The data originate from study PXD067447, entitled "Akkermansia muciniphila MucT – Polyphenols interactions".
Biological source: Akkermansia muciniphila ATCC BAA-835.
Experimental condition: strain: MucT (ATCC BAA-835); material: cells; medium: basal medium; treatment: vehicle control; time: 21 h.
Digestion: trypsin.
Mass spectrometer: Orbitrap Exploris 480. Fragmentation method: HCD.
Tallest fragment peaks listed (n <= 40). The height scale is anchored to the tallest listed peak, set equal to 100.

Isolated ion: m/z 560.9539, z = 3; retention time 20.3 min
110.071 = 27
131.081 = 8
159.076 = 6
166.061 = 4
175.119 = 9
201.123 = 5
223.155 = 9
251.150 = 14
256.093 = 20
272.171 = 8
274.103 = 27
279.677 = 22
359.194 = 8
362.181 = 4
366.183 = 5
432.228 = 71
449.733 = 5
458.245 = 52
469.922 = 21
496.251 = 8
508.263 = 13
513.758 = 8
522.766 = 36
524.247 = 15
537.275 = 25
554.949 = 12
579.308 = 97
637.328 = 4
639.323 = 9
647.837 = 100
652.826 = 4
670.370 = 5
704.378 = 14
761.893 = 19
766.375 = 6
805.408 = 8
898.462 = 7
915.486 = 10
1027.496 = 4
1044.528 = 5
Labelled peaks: immonium H 110.071 | a2 131.081 | b2 159.076 | y1 175.119 | IH-CO internal 223.155 | IH internal 251.150 | b3-H2O 256.093 | b3 274.103 | y4^2 279.677 | y7-NH3^2 449.733 | y7^2 458.245 | y11^3 469.922 | a5 496.251 | y12^3 508.263 | y8-H2O^2 513.758 | y8^2 522.766 | b5 524.247 | y13^3 537.275 | p-H2O^3 554.949 | y9^2 579.308 | b6 637.328 | y10-NH3^2 639.323 | y10^2 647.837 | y11^2 704.378 | y12^2 761.893 | b7 766.375 | y13^2 805.408 | y7-NH3 898.462 | y7 915.486 | y8-NH3 1027.496 | y8 1044.528
Rank 1: ASDIHIEPMENRLR, 0.99
PTMs: none; Molecular formula: C70H117N23O23S; Monoisotopic mass: 1679.8413 Da; From protein: Type II secretion system protein E (Amuc_1586, B2ULL9); Protein positions: 176-189; Organism: Akkermansia muciniphila; Neutral mass: 1679.840 Da